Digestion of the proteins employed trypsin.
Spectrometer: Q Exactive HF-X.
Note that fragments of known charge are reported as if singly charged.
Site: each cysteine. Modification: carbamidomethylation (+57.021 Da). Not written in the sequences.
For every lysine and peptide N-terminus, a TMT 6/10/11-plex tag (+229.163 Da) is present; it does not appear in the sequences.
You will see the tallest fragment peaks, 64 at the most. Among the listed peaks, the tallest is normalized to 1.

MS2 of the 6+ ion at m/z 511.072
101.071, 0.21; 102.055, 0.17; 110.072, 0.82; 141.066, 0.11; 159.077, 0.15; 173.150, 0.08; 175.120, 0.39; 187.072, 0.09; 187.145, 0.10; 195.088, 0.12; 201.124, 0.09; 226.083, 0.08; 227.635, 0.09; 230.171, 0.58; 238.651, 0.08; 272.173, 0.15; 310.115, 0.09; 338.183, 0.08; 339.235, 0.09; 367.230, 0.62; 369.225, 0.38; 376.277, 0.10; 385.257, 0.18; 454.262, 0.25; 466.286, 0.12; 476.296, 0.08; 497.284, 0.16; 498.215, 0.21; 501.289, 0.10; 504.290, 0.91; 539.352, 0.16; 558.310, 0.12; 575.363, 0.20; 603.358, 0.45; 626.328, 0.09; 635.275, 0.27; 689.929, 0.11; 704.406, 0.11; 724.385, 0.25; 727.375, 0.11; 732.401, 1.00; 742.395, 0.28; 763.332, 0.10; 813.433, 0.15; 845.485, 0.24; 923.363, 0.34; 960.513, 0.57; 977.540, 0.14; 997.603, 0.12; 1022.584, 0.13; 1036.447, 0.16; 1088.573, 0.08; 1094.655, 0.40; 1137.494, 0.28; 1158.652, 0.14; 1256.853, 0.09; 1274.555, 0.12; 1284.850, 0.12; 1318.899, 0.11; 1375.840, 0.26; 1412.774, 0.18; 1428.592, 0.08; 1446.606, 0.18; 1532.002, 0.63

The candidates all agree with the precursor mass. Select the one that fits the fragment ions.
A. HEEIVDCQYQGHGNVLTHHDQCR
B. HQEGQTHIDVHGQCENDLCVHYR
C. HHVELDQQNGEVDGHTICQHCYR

C, which is HHVELDQQNGEVDGHTICQHCYR.

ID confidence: firm, 99%
Ion assignments: 101.07 imm. Q; 102.06 imm. E; 110.07 imm. H; 159.08 int GE-CO; 175.12 y_1; 187.07 int GE; 195.09 int GH; 230.17 tag ion; 310.12 int DGH; 338.18 y_2; 339.24 a_1; 367.23 b_1; 476.30 a_2; 498.22 y_3; 504.29 b_2; 575.36 a_3; 603.36 b_3; 635.28 y_4; 704.41 a_4; 732.40 b_4; 763.33 y_5; 845.49 b_5; 923.36 y_6; 960.51 b_6; 1036.45 y_7; 1088.57 b_7; 1137.49 y_8; 1274.56 y_9; 1428.59 y_11-H2O; 1446.61 y_11